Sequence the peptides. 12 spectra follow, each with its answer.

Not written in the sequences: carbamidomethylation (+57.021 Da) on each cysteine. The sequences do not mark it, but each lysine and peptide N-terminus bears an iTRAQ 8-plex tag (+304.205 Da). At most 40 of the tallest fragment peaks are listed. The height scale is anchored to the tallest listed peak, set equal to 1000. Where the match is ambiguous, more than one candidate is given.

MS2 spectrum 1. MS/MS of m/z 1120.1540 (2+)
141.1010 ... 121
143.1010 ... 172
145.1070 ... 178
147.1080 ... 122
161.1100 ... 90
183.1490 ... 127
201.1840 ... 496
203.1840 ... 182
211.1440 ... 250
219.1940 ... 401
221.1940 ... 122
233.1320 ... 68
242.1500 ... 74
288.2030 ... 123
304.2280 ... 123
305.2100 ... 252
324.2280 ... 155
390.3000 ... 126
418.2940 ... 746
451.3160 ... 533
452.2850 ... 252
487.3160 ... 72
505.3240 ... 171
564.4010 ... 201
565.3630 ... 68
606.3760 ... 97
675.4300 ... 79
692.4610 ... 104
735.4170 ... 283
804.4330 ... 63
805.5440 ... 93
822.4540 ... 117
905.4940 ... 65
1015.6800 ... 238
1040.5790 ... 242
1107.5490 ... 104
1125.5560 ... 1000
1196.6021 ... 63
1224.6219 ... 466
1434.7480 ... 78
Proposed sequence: LSTESTSDVPLLQIK [99%]
Backbone bonds with an ion: 11 of 14
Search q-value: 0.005
Assigned peaks:
- y1, 451.32
- y2, 564.40
- y3, 692.46
- y4, 805.54
- y6, 1015.68
- b1, 418.29
- b2, 505.32
- b3, 606.38
- b4, 735.42
- b5, 822.45
- b8, 1125.56
- b9, 1224.62
- b11, 1434.75
- y3-NH3, 675.43
- b2-H2O, 487.32
- b5-H2O, 804.43
- b6-H2O, 905.49
- b8-H2O, 1107.55
- a1, 390.30
- int(PL-CO), 183.15
- int(PL), 211.14
- int(LQ), 242.15
- int(PLL), 324.23
- int(PLLQ), 452.29
- whole tag, 305.21

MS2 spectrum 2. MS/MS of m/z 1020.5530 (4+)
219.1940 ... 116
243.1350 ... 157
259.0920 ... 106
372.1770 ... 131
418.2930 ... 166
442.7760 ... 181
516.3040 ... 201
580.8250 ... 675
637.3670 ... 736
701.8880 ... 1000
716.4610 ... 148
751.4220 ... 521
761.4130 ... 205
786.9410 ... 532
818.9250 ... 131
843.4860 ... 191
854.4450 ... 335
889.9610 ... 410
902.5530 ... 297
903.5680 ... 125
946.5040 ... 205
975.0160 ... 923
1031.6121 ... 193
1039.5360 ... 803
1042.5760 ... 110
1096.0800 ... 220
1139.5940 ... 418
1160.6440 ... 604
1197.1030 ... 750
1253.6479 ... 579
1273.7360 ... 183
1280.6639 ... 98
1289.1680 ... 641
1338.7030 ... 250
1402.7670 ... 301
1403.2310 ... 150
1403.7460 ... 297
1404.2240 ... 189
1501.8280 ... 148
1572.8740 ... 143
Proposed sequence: LGLQSVEELEVAIDSLEGIAADGGELDKENLSR as its M+1 isotope [99%]
Backbone bonds with an ion: 19 of 32
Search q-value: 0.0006
Assigned peaks:
- y11++, 761.41
- y12++, 818.93
- y13++, 854.45
- y14++, 889.96
- y15++, 946.50
- y16++, 975.02
- y17++, 1039.54
- y18++, 1096.08
- y19++, 1139.59
- y20++, 1197.10
- y21++, 1253.65
- y22++, 1289.17
- y23++, 1338.70
- y24++, 1403.23
- b1, 418.29
- b4, 716.46
- b6, 902.55
- b7, 1031.61
- b8, 1160.64
- b9, 1273.74
- b10, 1402.77
- b11, 1501.83
- b12, 1572.87
- y22-NH3++, 1280.66
- int(EL), 243.14
- int(EE), 259.09
- int(EEL), 372.18

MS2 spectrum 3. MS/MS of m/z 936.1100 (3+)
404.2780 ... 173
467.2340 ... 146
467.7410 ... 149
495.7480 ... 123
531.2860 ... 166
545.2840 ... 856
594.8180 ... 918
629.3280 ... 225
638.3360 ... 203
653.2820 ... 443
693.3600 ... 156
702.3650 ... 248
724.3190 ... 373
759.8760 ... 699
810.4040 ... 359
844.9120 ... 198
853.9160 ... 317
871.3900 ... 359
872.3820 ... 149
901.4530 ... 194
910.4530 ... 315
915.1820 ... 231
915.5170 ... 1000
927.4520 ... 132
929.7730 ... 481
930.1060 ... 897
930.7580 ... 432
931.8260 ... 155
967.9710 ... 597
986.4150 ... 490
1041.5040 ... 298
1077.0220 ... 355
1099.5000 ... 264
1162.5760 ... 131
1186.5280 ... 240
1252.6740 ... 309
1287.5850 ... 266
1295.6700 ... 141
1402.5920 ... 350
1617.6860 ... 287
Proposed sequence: NVYHDGVVSQDTSLDFAGNFCR as its M+1 isotope [99%]
Backbone bonds with an ion: 14 of 21
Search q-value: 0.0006
Assigned peaks:
- y5, 653.28
- y6, 724.32
- y7, 871.39
- y8, 986.42
- y9, 1099.50
- y10, 1186.53
- y11, 1287.59
- y12, 1402.59
- y14, 1617.69
- b5++, 467.23
- b6++, 495.75
- b7++, 545.28
- b8++, 594.82
- b9++, 638.34
- b10++, 702.37
- b11++, 759.88
- b12++, 810.40
- b13++, 853.92
- b14++, 910.45
- b15++, 967.97
- b16++, 1041.50
- b17++, 1077.02
- b19++, 1162.58
- b9-H2O++, 629.33
- b10-H2O++, 693.36
- b13-H2O++, 844.91
- b14-H2O++, 901.45
- precursor-H2O+++, 929.77
- precursor-NH3+++, 930.11

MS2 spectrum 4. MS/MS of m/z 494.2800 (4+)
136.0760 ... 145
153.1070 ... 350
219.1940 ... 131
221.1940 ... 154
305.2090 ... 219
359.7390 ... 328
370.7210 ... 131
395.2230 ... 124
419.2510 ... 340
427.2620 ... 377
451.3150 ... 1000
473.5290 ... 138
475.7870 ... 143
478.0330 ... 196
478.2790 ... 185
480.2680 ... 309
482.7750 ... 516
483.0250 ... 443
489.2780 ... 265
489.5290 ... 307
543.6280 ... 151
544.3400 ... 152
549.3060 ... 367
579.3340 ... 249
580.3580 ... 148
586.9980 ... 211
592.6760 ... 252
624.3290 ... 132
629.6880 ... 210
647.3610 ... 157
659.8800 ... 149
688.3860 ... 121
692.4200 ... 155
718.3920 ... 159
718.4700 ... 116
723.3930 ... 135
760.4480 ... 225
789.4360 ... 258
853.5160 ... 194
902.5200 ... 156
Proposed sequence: NAHLLPPVGDGM(+15.99)K as its M+1 isotope [98%]
Backbone bonds with an ion: 7 of 12
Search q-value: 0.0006
Assigned peaks:
- y1, 451.32
- b1, 419.25
- b4++, 370.72
- b5, 853.52
- b5++, 427.26
- b6++, 475.79
- b10++, 659.88
- b11++, 688.39
- precursor-CH4SO++++, 478.03
- precursor-H2O++++, 489.53
- whole tag, 305.21

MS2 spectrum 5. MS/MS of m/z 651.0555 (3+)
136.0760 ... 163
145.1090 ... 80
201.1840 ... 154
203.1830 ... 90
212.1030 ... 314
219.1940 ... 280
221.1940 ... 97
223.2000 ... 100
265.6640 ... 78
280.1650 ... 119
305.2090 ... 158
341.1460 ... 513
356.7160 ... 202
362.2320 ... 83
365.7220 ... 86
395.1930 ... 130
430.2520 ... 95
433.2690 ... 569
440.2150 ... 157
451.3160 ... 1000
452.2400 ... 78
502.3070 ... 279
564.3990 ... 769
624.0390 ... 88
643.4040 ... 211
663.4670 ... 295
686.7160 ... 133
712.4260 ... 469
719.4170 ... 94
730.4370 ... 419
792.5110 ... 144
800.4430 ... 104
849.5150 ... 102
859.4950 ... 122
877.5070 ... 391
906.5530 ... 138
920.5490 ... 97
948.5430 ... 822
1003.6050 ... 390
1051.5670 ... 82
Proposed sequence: GAPLSFAPNQ(+0.98)VIK [95%]
Backbone bonds with an ion: 11 of 12
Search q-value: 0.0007
Assigned peaks:
- y1, 451.32
- y2, 564.40
- y3, 663.47
- y4, 792.51
- y5, 906.55
- y6, 1003.61
- y6++, 502.31
- b1, 362.23
- b2, 433.27
- b4, 643.40
- b5, 730.44
- b6, 877.51
- b7, 948.54
- b5-H2O, 712.43
- b6-H2O, 859.50
- a6, 849.52
- a7, 920.55
- int(PN), 212.10
- int(PNQ(+0.98)), 341.15
- int(PNQ(+0.98)V), 440.22
- whole tag, 305.21

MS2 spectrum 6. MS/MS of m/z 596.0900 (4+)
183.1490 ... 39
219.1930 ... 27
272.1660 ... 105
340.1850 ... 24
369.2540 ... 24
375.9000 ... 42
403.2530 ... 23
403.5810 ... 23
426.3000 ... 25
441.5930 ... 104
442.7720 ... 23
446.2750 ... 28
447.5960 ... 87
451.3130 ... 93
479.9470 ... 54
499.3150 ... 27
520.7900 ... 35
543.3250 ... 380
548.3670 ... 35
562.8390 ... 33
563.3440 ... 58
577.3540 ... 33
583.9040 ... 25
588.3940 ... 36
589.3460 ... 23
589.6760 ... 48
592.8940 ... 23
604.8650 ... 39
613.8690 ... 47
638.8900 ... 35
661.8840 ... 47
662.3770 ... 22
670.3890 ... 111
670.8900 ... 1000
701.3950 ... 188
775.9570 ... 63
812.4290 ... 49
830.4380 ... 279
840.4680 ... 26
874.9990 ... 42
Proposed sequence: KM(+15.99)LGATNPLESAPGTIR as its M+1 isotope [99%]
Backbone bonds with an ion: 10 of 16
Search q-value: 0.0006
Assigned peaks:
- y4, 446.28
- y5, 543.33
- y5++, 272.17
- y7, 701.40
- y8, 830.44
- y10++, 520.79
- b1++, 369.25
- b2++, 442.77
- b3++, 499.32
- b5++, 563.34
- b6++, 613.87
- b7++, 670.89
- b9++, 775.96
- b10++, 840.47
- y8-H2O, 812.43
- b6-H2O++, 604.87
- b7-H2O++, 661.88
- b7-NH3++, 662.38
- b11-H2O++, 875.00
- int(PLE), 340.19

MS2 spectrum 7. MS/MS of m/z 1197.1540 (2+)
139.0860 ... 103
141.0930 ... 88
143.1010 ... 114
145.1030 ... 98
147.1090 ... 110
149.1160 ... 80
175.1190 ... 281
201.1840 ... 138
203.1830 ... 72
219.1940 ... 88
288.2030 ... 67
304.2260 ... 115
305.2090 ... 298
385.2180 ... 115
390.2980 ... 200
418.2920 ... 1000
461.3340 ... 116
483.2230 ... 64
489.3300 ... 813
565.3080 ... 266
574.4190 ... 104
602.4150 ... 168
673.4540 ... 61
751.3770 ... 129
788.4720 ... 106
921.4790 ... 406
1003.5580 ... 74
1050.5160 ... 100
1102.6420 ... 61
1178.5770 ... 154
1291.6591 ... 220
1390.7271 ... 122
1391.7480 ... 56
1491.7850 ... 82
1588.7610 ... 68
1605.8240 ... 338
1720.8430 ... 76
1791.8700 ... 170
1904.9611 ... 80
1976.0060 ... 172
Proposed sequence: IAIADNTVIQEGLGQ(+0.98)YNIR [98%]
Backbone bonds with an ion: 15 of 18
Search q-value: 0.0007
Assigned peaks:
- y1, 175.12
- y2, 288.20
- y4, 565.31
- y6, 751.38
- y8, 921.48
- y9, 1050.52
- y10, 1178.58
- y11, 1291.66
- y12, 1390.73
- y13, 1491.79
- y14, 1605.82
- y15, 1720.84
- y16, 1791.87
- y17, 1904.96
- y18, 1976.01
- b1, 418.29
- b2, 489.33
- b3, 602.42
- b4, 673.45
- b5, 788.47
- b7, 1003.56
- b8, 1102.64
- y3-NH3, 385.22
- a1, 390.30
- a2, 461.33
- a3, 574.42
- whole tag, 305.21

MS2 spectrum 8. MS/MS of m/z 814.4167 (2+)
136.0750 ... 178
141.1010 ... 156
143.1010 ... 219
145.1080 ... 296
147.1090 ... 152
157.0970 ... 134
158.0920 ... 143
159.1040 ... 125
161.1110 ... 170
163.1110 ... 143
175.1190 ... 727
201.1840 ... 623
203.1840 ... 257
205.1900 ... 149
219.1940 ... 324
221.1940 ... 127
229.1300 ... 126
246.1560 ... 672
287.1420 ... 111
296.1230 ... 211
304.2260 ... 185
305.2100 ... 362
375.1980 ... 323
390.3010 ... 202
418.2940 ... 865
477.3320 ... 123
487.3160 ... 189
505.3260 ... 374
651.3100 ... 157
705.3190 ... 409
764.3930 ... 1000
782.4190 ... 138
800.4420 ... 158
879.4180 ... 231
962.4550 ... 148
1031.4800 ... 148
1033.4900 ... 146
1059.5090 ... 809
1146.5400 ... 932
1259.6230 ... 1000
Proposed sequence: LSPM(+15.99)DLFQ(+0.98)EAR [95%]
Backbone bonds with an ion: 8 of 10
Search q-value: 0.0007
Assigned peaks:
- y1, 175.12
- y2, 246.16
- y3, 375.20
- y5, 651.31
- y6, 764.39
- y7, 879.42
- b1, 418.29
- b2, 505.33
- y1-NH3, 158.09
- y2-NH3, 229.13
- y8-CH4SO, 962.46
- y9-CH4SO, 1059.51
- y10-CH4SO, 1146.54
- b2-H2O, 487.32
- b5-CH4SO, 800.44
- a1, 390.30
- a2, 477.33
- precursor-CH4SO++, 782.42
- whole tag, 305.21

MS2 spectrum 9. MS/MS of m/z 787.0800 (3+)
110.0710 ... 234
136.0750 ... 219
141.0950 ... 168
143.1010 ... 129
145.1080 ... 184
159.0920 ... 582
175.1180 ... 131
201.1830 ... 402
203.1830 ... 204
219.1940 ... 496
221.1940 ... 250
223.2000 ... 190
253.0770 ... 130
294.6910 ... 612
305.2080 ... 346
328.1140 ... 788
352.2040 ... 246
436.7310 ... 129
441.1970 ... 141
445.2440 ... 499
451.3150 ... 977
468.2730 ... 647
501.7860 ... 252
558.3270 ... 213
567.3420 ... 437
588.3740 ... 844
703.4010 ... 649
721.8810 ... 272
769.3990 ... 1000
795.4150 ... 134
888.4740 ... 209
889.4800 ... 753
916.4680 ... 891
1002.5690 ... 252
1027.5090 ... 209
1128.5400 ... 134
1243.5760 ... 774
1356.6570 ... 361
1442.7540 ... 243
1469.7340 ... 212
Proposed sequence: YVSDFPDDLLWDHK as its M+1 isotope [99%]
Backbone bonds with an ion: 11 of 13
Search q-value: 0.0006
Assigned peaks:
- y1, 451.32
- y2, 588.37
- y2++, 294.69
- y3, 703.40
- y3++, 352.20
- y4, 889.48
- y4++, 445.24
- y5, 1002.57
- y5++, 501.79
- y6++, 558.33
- y9, 1442.75
- y9++, 721.88
- y10++, 795.42
- b1, 468.27
- b2, 567.34
- b4, 769.40
- b5, 916.47
- b7, 1128.54
- b8, 1243.58
- b9, 1356.66
- b10, 1469.73
- y4-NH3++, 436.73
- a5, 888.47
- int(PDD), 328.11
- int(PDDL), 441.20
- imm H, 110.07
- imm Y, 136.08
- imm W, 159.09

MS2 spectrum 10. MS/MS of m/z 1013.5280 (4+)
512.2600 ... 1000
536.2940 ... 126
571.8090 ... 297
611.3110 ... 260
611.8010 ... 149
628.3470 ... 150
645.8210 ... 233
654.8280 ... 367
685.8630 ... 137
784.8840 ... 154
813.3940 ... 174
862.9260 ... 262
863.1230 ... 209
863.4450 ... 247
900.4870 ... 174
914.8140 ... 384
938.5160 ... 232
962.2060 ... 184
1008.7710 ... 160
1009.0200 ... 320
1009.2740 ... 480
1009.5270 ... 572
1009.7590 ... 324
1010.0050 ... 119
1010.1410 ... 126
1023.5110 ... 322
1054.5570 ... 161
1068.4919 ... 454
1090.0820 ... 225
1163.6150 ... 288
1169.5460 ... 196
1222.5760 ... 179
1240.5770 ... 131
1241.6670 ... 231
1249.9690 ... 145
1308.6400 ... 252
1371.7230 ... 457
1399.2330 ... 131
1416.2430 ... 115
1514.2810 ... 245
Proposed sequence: RFDANDPTSPYGVFANEDISDKELLFEVPR as its M+1 isotope [90%]
Backbone bonds with an ion: 8 of 29
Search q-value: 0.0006
Assigned peaks:
- y15++, 1054.56
- y16++, 1090.08
- y17++, 1163.62
- y19++, 1241.67
- y21++, 1371.72
- y21+++, 914.81
- y24++, 1514.28
- b6, 1023.51
- b6++, 512.26
- b8++, 611.31
- b9, 1308.64
- b9++, 654.83
- b11++, 784.88
- b12++, 813.39
- b13++, 862.93
- b9-H2O++, 645.82
- precursor-H2O++++, 1008.77
- precursor-NH3++++, 1009.02
- precursor-NH3++++ M+1, 1009.27
- precursor-NH3++++ M+2, 1009.53

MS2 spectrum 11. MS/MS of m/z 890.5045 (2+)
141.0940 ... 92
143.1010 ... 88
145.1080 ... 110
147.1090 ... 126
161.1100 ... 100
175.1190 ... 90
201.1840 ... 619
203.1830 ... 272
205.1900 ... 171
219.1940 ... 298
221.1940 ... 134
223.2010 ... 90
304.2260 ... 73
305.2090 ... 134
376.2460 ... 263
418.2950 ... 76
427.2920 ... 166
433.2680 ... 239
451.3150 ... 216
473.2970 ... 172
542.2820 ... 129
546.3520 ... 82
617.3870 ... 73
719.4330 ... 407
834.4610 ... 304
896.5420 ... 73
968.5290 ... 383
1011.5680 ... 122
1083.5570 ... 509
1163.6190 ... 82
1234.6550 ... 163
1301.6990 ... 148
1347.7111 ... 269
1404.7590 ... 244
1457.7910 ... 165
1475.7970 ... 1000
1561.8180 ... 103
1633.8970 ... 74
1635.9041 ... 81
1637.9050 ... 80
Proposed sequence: AGIALTDDFVK plus a sodium ion in place of a proton (+21.982 Da), site not determined [90%]
Assigned peaks:
- y1, 451.32
- y7, 1163.62
- y8, 1234.66
- y10, 1404.76
- b1, 376.25
- b2, 433.27
- b3, 546.35
- b4, 617.39
- b7, 968.53
- b8, 1083.56
- whole tag, 305.21

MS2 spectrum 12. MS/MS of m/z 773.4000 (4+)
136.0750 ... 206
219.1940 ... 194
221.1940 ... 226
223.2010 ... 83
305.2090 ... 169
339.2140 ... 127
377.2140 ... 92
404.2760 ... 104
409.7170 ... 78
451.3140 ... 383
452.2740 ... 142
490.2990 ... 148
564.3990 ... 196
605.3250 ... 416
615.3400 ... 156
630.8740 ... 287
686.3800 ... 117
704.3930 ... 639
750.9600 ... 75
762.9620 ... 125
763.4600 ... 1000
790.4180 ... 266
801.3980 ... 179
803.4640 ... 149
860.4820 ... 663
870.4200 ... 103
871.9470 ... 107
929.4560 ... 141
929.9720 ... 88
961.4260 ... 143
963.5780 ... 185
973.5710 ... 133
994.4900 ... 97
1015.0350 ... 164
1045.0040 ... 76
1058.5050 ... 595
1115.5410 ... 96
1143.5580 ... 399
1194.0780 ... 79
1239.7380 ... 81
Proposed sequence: FYADCVSKYDEELGVVDITTR as its M+2 isotope [99%]
Backbone bonds with an ion: 16 of 20
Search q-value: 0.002
Assigned peaks:
- y3, 377.21
- y4, 490.30
- y5, 605.33
- y6, 704.39
- y7, 803.46
- y8, 860.48
- y9, 973.57
- y15++, 1015.04
- b1, 452.27
- b2, 615.34
- b3, 686.38
- b4, 801.40
- b5, 961.43
- b8++, 790.42
- b9++, 871.95
- b10++, 929.46
- b12++, 1058.51
- b14++, 1143.56
- imm Y, 136.08
- whole tag, 305.21

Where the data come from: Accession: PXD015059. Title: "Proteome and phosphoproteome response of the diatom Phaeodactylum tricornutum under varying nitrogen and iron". Organism of origin: Phaeodactylum tricornutum. The digest was prepared with trypsin. Run on LTQ Orbitrap Velos.